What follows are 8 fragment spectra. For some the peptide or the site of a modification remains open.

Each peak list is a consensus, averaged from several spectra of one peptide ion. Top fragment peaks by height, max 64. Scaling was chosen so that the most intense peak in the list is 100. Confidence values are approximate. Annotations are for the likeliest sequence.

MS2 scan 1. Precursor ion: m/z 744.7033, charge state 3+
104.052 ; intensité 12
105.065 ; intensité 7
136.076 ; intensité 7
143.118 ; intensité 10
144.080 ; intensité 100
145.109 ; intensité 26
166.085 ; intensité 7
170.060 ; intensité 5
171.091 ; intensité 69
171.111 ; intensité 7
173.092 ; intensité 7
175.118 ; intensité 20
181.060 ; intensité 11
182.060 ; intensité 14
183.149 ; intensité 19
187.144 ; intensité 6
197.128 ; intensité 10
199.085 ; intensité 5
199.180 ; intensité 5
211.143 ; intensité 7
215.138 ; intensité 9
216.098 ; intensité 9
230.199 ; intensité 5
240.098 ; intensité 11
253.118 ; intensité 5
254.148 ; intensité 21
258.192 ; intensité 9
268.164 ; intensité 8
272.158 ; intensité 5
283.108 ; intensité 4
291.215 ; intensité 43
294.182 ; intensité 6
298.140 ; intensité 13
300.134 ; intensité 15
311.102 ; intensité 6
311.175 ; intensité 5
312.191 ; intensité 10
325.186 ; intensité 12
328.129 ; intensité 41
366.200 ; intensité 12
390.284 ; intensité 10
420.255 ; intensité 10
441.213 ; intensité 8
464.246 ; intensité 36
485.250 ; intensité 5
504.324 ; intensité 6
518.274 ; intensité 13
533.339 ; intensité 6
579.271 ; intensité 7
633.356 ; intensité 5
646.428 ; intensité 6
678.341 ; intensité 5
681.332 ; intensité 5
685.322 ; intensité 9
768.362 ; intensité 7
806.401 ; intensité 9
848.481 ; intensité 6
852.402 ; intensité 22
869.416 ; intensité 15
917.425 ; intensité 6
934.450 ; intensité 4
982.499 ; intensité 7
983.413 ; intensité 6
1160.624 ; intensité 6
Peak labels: y1 +K[+144.1021] = 291.215, y2 +V = 390.284, y3 +N = 504.324, y4 +E = 633.356, b1 +[+144.1021]-L = 258.192, b3 +ME = 518.274, b4 +Y = 681.332, b6 +GN = 852.402, a1 = 230.199, imm M = 104.052, imm Y = 136.076, cleaved tag = 145.109
Potential peptides:
  [+144.1021]-LMEYGNMLVM[+15.9949]EQENVK[+144.1021] (confidence 80%)
  [+144.1021]-LMEYGNM[+15.9949]LVMEQENVK[+144.1021] (confidence 15%)
The fragments leave the site open.
Protein match: Ribulose bisphosphate carboxylase/oxygenase activase, chloroplastic (RCA, P10896)

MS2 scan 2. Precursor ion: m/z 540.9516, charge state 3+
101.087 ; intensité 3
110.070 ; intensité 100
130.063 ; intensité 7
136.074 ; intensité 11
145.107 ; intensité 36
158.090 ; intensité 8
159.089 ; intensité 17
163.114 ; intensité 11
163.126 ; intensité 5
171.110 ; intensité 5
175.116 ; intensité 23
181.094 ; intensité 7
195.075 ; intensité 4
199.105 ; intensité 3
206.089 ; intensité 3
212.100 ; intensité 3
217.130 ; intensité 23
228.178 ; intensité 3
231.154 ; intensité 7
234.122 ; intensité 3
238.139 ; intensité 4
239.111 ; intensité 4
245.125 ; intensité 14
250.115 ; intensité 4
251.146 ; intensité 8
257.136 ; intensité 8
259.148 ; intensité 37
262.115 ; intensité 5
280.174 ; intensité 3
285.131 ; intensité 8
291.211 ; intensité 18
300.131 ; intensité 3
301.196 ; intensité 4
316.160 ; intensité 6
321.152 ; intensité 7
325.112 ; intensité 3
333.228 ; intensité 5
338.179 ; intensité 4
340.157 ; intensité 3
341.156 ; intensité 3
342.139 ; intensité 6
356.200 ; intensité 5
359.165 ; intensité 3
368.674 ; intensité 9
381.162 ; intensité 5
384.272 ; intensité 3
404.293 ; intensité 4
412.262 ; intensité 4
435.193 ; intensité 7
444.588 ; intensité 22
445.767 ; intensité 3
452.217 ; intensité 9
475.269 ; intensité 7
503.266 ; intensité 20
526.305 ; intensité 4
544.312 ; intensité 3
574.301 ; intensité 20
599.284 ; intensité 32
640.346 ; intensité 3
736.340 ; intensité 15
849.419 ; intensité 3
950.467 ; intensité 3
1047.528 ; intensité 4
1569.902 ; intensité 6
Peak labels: y1 +R = 175.116, y2 +Y = 338.179, y3 +N = 452.217, y4 +F = 599.284, y5 +H = 736.340, y5^2 = 368.674, y6 +L = 849.419, y7 +T = 950.467, y8 +P = 1047.528, b1 +[+144.1021]-N = 259.148, b2 +P = 356.200, b3 +F = 503.266, b4 +A = 574.301, y1-NH3 = 158.090, y2-NH3 = 321.152, y3-NH3 = 435.193, a1 = 231.154, a3 = 475.269, internal PT-CO = 171.110, internal PT-H2O = 181.094, internal PT = 199.105, internal PF-CO = 217.130, internal FN-CO = 234.122, internal PF = 245.125, internal LH = 251.146, internal HF-CO = 257.136, internal FN = 262.115, internal HF = 285.131, internal PFA = 316.160, imm H = 110.070, imm Y = 136.074, cleaved tag = 145.107
Potential peptides:
  [+144.1021]-NPFAPTLHFNYR (confidence 99%)
Mods: an iTRAQ 4-plex tag on the N-terminus; Chemical formula: C74[13C]3H109N20[15N]O18; Calculated monoisotopic mass: 1619.8330 Da

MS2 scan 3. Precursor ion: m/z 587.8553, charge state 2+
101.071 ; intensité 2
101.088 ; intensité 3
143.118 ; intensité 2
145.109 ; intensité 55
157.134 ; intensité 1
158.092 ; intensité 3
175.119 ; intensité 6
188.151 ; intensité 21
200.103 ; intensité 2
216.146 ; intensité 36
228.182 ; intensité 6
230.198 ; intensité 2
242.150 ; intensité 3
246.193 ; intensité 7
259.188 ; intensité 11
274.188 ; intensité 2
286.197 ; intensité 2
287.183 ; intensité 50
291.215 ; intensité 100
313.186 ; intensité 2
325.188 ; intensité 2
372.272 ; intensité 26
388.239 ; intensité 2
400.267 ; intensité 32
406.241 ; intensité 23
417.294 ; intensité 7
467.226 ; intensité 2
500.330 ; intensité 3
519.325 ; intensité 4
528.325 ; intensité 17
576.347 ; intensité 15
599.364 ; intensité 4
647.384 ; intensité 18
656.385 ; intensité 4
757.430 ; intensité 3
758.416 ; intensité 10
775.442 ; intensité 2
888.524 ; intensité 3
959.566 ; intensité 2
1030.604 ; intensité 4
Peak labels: y1 +K[+144.1021] = 291.215, y2 +D = 406.241, y3 +I = 519.325, y4 +G = 576.347, y5 +A = 647.384, y6 +Q = 775.442, y7 +L = 888.524, y8 +A = 959.566, b1 +[+144.1021]-A = 216.146, b2 +A = 287.183, b3 +L = 400.267, b4 +Q = 528.325, b5 +A = 599.364, b6 +G = 656.385, y1-NH3 = 274.188, y6-H2O = 757.430, y6-NH3 = 758.416, a1 = 188.151, a2 = 259.188, a3 = 372.272, a4 = 500.330, internal QA = 200.103, internal LQ = 242.150, internal ALQ = 313.186, imm Q = 101.071, cleaved tag = 145.109
Potential peptides:
  [+144.1021]-AALQAGIDK[+144.1021] (confidence 99%)
Mods: an iTRAQ 4-plex tag on the N-terminus and an iTRAQ 4-plex tag on K9; Chemical formula: C46[13C]6H91N13[15N]2O15; Calculated monoisotopic mass: 1173.6961 Da; Protein match: Chaperonin 60 subunit alpha 1, chloroplastic (CPN60A1, P21238)

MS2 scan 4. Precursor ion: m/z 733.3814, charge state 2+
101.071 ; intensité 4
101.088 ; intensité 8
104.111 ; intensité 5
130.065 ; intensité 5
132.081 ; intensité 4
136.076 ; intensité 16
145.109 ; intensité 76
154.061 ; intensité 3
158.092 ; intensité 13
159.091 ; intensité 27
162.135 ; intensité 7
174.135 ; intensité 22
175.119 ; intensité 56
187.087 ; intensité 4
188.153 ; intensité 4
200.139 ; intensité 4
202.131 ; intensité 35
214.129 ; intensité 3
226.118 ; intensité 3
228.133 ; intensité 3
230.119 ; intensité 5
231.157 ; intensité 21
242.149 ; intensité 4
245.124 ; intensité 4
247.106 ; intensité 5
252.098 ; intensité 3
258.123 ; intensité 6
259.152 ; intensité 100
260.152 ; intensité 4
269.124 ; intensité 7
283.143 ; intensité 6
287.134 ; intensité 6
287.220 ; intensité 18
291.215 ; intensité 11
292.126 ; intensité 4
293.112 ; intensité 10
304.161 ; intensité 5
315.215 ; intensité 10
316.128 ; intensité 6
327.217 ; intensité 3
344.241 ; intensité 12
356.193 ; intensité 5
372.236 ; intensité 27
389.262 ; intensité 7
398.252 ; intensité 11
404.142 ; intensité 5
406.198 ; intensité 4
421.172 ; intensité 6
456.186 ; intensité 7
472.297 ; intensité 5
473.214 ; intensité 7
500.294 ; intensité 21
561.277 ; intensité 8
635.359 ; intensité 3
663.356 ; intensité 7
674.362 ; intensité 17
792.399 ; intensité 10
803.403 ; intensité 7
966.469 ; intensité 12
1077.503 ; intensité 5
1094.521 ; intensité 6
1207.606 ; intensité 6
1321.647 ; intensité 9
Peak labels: y1 +R = 175.119, y2 +E = 304.161, y4 +AW = 561.277, y5 +L = 674.362, y6 +E = 803.403, y7 +Y = 966.469, y8 +Q = 1094.521, y9 +I = 1207.606, b1 +[+144.1021]-N = 259.152, b2 +I = 372.236, b3 +Q = 500.294, b4 +Y = 663.356, b5 +E = 792.399, y1-NH3 = 158.092, y2-NH3 = 287.134, y3-NH3 = 473.214, y8-NH3 = 1077.503, a1 = 231.157, a2 = 344.241, a3 = 472.297, a4 = 635.359, internal IQ = 242.149, internal AW = 258.123, internal QY = 292.126, internal YE = 293.112, internal WE = 316.128, internal YEL = 406.198, internal QYE = 421.172, imm Q = 101.071, imm Y = 136.076, imm W = 159.091, cleaved tag = 145.109, b1 M+1 = 260.152
Potential peptides:
  [+144.1021]-NIQYELAWER (confidence 99%)
Mods: an iTRAQ 4-plex tag on the N-terminus; Chemical formula: C64[13C]3H100N17[15N]O19; Calculated monoisotopic mass: 1464.7483 Da; Protein match: Small ribosomal subunit protein bS1c (RPS1, Q93VC7)

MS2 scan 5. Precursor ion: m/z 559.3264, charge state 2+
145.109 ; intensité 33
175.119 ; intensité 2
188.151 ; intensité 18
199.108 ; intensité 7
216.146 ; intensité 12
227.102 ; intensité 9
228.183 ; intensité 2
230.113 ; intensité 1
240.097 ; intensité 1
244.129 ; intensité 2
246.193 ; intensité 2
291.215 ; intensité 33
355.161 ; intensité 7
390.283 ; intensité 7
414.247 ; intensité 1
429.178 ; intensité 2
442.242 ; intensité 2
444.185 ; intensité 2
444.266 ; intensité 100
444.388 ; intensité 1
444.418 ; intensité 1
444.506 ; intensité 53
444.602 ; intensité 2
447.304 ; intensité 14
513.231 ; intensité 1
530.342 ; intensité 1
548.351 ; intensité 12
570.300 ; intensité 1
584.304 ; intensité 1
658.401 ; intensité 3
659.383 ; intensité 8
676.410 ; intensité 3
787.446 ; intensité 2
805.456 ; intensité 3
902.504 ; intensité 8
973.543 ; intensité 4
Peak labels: y1 +K[+144.1021] = 291.215, y2 +V = 390.283, y3 +G = 447.304, y4 +T = 548.351, y5 +Q = 676.410, y6 +E = 805.456, y7 +P = 902.504, b1 +[+144.1021]-A = 216.146, b3 +PE = 442.242, b4 +Q = 570.300, y4-H2O = 530.342, y5-H2O = 658.401, y5-NH3 = 659.383, y6-H2O = 787.446, a1 = 188.151, a3 = 414.247, internal PEQ = 355.161, internal PEQTG = 513.231, cleaved tag = 145.109
Potential peptides:
  [+144.1021]-APEQTGVK[+144.1021] (confidence 99%)
Mods: an iTRAQ 4-plex tag on the N-terminus and an iTRAQ 4-plex tag on K8; Chemical formula: C43[13C]6H84N12[15N]2O15; Calculated monoisotopic mass: 1116.6383 Da; Protein match: Uncharacterized oxidoreductase At1g06690, chloroplastic (At1g06690, Q94A68)

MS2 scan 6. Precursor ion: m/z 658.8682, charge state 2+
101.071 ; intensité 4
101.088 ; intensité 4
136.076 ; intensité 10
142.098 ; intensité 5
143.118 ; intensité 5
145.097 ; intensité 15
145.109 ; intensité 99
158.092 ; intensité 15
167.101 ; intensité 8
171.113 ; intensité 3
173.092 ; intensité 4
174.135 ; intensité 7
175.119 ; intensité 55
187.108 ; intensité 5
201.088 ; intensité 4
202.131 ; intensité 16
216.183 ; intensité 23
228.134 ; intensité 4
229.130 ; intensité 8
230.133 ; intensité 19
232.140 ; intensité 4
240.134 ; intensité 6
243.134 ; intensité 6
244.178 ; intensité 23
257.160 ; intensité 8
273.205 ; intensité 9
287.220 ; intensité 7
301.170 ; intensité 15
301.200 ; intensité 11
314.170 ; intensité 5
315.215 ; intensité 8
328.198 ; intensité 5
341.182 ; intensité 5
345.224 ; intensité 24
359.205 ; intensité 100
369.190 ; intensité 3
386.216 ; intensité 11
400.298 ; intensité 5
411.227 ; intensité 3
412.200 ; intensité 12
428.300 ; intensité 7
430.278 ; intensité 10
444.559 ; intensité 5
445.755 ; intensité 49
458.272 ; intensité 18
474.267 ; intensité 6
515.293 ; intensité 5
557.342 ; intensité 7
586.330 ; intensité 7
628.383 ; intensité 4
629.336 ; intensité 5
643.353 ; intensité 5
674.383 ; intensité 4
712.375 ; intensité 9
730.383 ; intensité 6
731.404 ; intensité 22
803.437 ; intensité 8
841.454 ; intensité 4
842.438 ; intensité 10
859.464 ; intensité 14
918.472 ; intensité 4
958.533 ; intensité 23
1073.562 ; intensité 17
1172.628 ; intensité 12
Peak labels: y1 +R = 175.119, y3 +AV = 345.224, y4 +E = 474.267, y6 +SI = 674.383, y7 +G = 731.404, y8 +Q = 859.464, y9 +V = 958.533, y10 +D = 1073.562, b1 +[+144.1021]-V = 244.178, b2 +D = 359.205, b3 +V = 458.272, b4 +Q = 586.330, b5 +G = 643.353, b6 +S = 730.383, y1-NH3 = 158.092, y2-NH3 = 257.160, y3-NH3 = 328.198, y8-H2O = 841.454, y8-NH3 = 842.438, b6-H2O = 712.375, a1 = 216.183, a3 = 430.278, internal AV-CO = 143.118, internal AV = 171.113, internal EA-CO = 173.092, internal EA = 201.088, internal VQ = 228.134, internal IE = 243.134, internal IEA = 314.170, imm Q = 101.071, cleaved tag = 145.109
Potential peptides:
  [+144.1021]-VDVQGSIEAVR (confidence 99%)
Mods: an iTRAQ 4-plex tag on the N-terminus; Chemical formula: C53[13C]3H97N16[15N]O19; Calculated monoisotopic mass: 1315.7218 Da; Protein match: Translation initiation factor IF-2, chloroplastic (At1g17220, Q9SHI1)

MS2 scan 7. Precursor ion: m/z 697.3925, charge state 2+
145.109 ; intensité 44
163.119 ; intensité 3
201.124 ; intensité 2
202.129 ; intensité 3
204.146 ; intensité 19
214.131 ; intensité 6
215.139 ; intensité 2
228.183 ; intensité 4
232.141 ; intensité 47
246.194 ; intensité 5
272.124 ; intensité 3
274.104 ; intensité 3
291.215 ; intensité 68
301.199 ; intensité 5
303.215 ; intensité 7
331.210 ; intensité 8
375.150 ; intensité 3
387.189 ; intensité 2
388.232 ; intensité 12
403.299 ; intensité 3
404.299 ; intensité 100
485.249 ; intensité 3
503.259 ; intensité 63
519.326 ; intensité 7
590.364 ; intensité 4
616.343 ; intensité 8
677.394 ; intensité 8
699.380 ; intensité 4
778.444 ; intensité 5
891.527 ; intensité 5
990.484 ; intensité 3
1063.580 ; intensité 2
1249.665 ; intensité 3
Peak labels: y1 +K[+144.1021] = 291.215, y2 +L = 404.299, y3 +D = 519.326, y4 +A = 590.364, y5 +S = 677.394, y6 +T = 778.444, y7 +L = 891.527, y9 +GD = 1063.580, b1 +[+144.1021]-S = 232.141, b2 +V = 331.210, b3 +G = 388.232, b4 +D = 503.259, b5 +L = 616.343, b9 = 990.484, b4-H2O = 485.249, b6-H2O = 699.380, a1 = 204.146, a2 = 303.215, internal LT = 215.139, internal VGD = 272.124, internal SAD = 274.104, internal TSAD = 375.150, internal GDLT = 387.189, cleaved tag = 145.109
Potential peptides:
  [+144.1021]-SVGDLTSADLK[+144.1021] (confidence 99%)
Mods: an iTRAQ 4-plex tag on the N-terminus and an iTRAQ 4-plex tag on K11; Chemical formula: C54[13C]6H104N14[15N]2O21; Calculated monoisotopic mass: 1392.7704 Da; Protein match: Phosphoglycerate kinase 1, chloroplastic (PGK1, Q9LD57)

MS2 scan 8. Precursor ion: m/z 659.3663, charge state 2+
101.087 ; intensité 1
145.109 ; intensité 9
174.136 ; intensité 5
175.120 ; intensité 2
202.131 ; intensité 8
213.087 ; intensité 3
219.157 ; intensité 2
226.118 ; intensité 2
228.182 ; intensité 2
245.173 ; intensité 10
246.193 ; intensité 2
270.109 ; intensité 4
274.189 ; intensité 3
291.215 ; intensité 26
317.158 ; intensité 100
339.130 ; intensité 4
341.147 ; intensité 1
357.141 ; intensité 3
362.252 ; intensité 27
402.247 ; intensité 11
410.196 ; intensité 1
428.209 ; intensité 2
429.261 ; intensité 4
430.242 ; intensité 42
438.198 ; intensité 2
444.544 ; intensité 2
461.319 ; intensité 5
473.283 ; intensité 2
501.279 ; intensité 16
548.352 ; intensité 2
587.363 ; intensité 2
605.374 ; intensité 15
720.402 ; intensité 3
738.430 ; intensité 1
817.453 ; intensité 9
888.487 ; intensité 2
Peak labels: y1 +K[+144.1021] = 291.215, y2 +A = 362.252, y3 +V = 461.319, y4 +S = 548.352, y5 +G = 605.374, y6 +D = 720.402, y7 +P = 817.453, y8 +A = 888.487, b1 +[+144.1021]-G = 202.131, b2 +D = 317.158, b3 +L = 430.242, b4 +A = 501.279, y1-NH3 = 274.189, y5-H2O = 587.363, a1 = 174.136, a3 = 402.247, a4 = 473.283, internal PD = 213.087, internal PDG = 270.109, internal APDG = 341.147, internal PDGS = 357.141, cleaved tag = 145.109
Potential peptides:
  [+144.1021]-GDLAPDGSVAK[+144.1021] (confidence 99%)
Mods: an iTRAQ 4-plex tag on the N-terminus and an iTRAQ 4-plex tag on K11; Chemical formula: C51[13C]6H96N14[15N]2O19; Calculated monoisotopic mass: 1316.7180 Da; Protein match: Dihydroxy-acid dehydratase, chloroplastic (DHAD, Q9LIR4)

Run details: The sample comes from Arabidopsis thaliana. The method of fragmentation was HCD.